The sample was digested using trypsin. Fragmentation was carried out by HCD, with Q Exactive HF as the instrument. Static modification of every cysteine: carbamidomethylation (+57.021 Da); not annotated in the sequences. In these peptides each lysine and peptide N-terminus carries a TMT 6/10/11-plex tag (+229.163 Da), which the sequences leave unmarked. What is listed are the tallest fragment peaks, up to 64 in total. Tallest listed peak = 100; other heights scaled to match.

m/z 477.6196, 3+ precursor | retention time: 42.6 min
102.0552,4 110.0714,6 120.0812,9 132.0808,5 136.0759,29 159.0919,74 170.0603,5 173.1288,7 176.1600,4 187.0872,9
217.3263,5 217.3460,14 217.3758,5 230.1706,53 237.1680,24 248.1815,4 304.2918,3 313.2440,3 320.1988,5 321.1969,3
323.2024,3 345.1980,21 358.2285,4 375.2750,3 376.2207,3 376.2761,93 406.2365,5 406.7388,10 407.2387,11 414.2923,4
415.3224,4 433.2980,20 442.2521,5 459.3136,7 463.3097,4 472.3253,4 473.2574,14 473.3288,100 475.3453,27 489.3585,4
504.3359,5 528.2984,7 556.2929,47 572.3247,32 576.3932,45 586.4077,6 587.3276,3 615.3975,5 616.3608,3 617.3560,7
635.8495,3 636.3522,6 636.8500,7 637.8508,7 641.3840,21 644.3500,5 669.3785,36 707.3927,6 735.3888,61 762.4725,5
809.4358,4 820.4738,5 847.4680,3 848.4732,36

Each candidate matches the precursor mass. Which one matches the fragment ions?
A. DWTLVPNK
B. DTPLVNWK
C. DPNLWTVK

Answer C: DPNLWTVK. b and y ions that find a matching peak: 2 for A, 2 for B and 8 for C.

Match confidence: near certain, 99%
Explained peaks: {"y1": 376.2761, "y2": 475.3453, "y3": 576.3932, "y4": 762.4725, "b1": 345.1980, "b2": 442.2521, "b3": 556.2929, "b4": 669.3785, "a3": 528.2984, "a4": 641.3840, "imm W": 159.0919, "intact tag": 230.1706}